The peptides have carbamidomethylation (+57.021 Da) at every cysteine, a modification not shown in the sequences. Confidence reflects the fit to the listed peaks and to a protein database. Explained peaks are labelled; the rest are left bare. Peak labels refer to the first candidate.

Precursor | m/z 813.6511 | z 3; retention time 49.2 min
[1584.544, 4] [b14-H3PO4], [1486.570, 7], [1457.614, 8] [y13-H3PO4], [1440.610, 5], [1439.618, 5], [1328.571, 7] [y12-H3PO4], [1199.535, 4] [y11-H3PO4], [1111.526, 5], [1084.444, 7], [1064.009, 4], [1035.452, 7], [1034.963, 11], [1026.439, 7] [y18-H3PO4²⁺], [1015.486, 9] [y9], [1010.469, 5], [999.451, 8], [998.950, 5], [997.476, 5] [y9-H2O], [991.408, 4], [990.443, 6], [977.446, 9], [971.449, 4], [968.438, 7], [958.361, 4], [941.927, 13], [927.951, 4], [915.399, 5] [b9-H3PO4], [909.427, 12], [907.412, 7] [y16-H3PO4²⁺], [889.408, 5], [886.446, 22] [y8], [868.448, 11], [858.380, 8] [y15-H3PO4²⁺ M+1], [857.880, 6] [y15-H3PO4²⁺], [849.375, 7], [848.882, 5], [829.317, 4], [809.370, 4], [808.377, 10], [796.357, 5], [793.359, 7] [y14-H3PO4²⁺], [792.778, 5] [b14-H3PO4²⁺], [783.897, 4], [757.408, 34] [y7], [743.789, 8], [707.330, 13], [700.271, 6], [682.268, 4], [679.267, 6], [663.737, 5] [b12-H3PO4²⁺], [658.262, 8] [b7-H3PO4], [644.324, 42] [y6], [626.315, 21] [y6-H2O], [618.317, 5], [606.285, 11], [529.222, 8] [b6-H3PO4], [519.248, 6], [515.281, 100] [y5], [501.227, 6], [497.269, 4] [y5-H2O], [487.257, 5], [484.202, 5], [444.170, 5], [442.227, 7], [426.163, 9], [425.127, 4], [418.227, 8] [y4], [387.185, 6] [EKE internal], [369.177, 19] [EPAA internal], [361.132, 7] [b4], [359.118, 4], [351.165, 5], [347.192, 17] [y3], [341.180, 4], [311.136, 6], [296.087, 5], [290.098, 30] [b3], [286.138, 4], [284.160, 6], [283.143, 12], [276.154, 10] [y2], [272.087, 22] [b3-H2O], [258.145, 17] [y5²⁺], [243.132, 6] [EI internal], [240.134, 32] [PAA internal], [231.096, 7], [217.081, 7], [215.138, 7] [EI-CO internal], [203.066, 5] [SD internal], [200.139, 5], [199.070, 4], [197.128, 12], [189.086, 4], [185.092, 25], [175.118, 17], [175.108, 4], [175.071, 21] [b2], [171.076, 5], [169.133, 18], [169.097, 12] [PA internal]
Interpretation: SSDAS(+79.97)VEKEES(+79.97)DEEIEPAAEK
Estimated probability: 99%
Chemical formula: C92H149N23O50P2; Mass error: +0.6 ppm; Matched intensity: 55%; Bonds covered: 11 of 20; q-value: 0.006; Observed mass: 2437.931 Da; Order not shown by the fragments: S5-D12, E20-K21

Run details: Species in the dataset: Homo sapiens and Doryteuthis pealeii. Enzyme used for proteolysis: trypsin. Which instrument and fragmentation? Orbitrap Exploris 480 and HCD.